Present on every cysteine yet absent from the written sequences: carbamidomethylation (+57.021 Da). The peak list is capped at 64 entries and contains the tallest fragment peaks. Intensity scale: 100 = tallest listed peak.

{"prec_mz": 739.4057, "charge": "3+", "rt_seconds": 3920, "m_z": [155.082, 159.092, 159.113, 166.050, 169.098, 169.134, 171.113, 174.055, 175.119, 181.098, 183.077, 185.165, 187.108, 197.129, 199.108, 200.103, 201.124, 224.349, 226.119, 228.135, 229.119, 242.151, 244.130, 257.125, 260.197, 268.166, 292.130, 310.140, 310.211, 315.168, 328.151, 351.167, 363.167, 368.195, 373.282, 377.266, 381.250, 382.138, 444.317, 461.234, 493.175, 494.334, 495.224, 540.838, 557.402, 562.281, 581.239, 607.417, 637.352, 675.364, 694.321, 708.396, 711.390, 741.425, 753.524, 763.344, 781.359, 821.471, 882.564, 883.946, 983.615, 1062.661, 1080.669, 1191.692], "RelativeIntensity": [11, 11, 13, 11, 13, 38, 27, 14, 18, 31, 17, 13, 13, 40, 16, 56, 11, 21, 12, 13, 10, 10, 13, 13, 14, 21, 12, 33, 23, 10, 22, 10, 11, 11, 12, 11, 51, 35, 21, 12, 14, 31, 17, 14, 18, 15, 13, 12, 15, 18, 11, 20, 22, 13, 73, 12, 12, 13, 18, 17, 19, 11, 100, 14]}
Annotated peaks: 260.197 is y2; 373.282 is y3; 444.317 is y4; 557.402 is y5; 753.524 is y7; 377.266 is y7^2+; 882.564 is y8; 983.615 is y9; 1080.669 is y10; 540.838 is y10^2+; 200.103 is b2; 363.167 is b3; 581.239 is b4; 694.321 is b5; 781.359 is b6; 1062.661 is y10-H2O; 1191.692 is y11-NH3; 183.077 is b2-NH3; 763.344 is b6-H2O; 226.119 is SVG-H2O internal; 228.135 is VGA internal; 244.130 is SVG internal; 257.125 is GAQ internal; 310.140 is PTE-H2O internal; 310.211 is PVL internal; 315.168 is SVGA internal; 328.151 is PTE internal; 381.250 is PVLA internal; 494.334 is PVLAI internal; 495.224 is YW[Dioxidation]L internal; 607.417 is PVLAIL internal; 637.352 is PTEPVL internal; 159.092 is imm(W)
Peptide matches:
- AQYW[Dioxidation]LSVGAQPTEPVLAILK	very likely
Chemical formula: C103H162N24O30 | Precursor mass error: +2.9 ppm | Backbone bonds with an ion: 13 of 19 | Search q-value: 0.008 | Protein match: Small ribosomal subunit protein bS16 (rpsP, A0ABY6ICD4) | Location: 56-75 | Neutral mass: 2215.195 Da

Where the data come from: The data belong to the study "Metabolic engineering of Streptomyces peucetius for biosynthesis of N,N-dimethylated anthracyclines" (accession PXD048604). The sample derives from Streptomyces peucetius subsp. caesius. Digested with trypsin. Spectra from Q Exactive HF, fragmentation method HCD.